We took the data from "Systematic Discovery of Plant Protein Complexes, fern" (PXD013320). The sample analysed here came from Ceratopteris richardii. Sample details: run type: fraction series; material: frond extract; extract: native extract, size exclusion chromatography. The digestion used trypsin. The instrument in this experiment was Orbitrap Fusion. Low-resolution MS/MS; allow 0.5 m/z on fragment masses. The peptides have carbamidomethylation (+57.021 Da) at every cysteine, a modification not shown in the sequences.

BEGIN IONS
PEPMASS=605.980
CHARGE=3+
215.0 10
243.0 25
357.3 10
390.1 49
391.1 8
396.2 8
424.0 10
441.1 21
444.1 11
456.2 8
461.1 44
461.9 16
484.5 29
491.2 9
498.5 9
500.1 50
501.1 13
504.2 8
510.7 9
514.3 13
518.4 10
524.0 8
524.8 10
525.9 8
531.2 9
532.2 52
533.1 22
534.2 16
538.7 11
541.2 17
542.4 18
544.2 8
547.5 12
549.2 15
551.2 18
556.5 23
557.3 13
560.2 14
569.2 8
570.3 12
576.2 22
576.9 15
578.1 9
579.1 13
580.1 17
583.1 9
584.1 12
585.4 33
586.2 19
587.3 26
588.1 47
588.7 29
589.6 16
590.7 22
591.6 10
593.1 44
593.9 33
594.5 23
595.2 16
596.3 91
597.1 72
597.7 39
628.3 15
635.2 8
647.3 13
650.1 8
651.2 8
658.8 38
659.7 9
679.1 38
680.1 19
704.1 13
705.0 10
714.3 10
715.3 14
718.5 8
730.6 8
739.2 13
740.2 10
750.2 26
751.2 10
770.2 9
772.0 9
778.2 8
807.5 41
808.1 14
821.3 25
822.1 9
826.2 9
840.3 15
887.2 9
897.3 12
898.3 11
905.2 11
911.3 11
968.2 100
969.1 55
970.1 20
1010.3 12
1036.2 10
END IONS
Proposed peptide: GDKVEVSPVGGSGFPIDR (prob. 99%)
Modifications: none
Formula: C79H126N22O27
Bonds covered: 4 of 17
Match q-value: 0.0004
Organism: Ceratopteris richardii
Explained peaks:
500.1 y(4)
501.1 y(4) isotope
551.2 y(11) 2+
585.4 b(13) 2+
628.3 b(6)
647.3 y(5)
658.8 b(14) 2+
715.3 b(7)